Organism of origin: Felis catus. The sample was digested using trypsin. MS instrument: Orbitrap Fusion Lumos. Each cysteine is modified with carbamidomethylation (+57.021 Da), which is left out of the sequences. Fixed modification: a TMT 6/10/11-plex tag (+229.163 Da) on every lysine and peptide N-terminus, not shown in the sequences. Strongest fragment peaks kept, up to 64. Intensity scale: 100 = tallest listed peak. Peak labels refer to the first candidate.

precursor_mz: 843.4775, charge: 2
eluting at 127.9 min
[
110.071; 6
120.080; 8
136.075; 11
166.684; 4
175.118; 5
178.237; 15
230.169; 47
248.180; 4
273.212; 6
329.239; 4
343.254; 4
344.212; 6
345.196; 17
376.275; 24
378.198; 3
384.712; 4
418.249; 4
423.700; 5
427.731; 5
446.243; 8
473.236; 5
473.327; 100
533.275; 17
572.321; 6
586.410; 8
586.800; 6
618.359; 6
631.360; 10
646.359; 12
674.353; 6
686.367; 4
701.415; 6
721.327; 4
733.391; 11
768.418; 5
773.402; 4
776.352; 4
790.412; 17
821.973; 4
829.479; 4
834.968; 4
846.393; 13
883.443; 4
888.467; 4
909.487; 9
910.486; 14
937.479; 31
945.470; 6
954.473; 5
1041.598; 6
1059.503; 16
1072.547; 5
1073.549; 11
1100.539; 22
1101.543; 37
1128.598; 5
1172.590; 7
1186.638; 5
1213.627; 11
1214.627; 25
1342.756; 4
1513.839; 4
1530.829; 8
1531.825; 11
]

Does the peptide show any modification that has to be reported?
No, none to report.

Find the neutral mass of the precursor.
Applying (m/z − 1.00728) × 2 yields 1684.940 Da.

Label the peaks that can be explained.
376.275 y1 +K
473.327 y2 +P
586.410 y3 +I
345.196 b1 +D
446.243 b2 +T
533.275 b3 +S
646.359 b4 +L
733.391 b5 +S
790.412 b6 +G
937.479 b7 +F
1100.539 b8 +Y
1213.627 b9 +I
418.249 a2
909.487 a7
1072.547 a8
834.968 prec-NH3++
120.080 Imm-F
136.075 Imm-Y
230.169 tag ion

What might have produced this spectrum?
* DTSLSGFYIPK, near certain, 99%

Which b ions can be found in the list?
b1, b2, b3, b4, b5, b6, b7, b8 and b9.